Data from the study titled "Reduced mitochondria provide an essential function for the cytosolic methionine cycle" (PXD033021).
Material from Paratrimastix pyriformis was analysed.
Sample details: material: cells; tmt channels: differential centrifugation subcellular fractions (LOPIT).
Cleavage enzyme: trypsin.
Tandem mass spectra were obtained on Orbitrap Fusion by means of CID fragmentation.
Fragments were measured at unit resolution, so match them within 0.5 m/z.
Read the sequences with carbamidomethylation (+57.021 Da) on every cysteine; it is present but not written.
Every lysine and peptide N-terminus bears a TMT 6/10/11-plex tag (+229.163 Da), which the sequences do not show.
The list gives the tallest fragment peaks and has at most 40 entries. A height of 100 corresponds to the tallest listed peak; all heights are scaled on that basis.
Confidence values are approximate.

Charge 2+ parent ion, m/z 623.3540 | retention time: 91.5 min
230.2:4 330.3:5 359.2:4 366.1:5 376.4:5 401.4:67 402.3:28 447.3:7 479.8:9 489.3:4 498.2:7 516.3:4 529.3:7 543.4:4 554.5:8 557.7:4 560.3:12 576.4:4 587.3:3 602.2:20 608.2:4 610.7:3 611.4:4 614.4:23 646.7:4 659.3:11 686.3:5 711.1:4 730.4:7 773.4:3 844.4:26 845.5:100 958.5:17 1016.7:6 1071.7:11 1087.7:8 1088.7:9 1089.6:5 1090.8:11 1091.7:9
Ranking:
* GDSAVADLIR, probability 99%
Mods: only the fixed ones | Molecular formula: C50[13C]4H93N14[15N]O18 | Theoretical neutral mass: 1244.6928 Da | Share of listed intensity explained: 62% | Bond coverage: 8 of 9 | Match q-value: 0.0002 | Observed mass: 1244.693 Da | Order not shown by the fragments: G1-D2
Explained peaks:
230.2 4 ?
330.3 5 ?
359.2 4 ?
366.1 5 ?
376.4 5 ?
401.4 67 y3+
402.3 28 ?
447.3 7 ?
479.8 9 ?
489.3 4 b3+
498.2 7 y4-H2O+
516.3 4 y4+
529.3 7 ?
543.4 4 ?
554.5 8 ?
557.7 4 ?
560.3 12 b4+
576.4 4 ?
587.3 3 y5+
602.2 20 ?
608.2 4 ?
610.7 3 ?
611.4 4 ?
614.4 23 parent-H2O++
646.7 4 ?
659.3 11 b5+
686.3 5 y6+
711.1 4 ?
730.4 7 b6+
773.4 3 ?
844.4 26 y8+
845.5 100 b7+
958.5 17 b8+
1016.7 6 ?
1071.7 11 b9+
1087.7 8 ?
1088.7 9 ?
1089.6 5 ?
1090.8 11 ?
1091.7 9 ?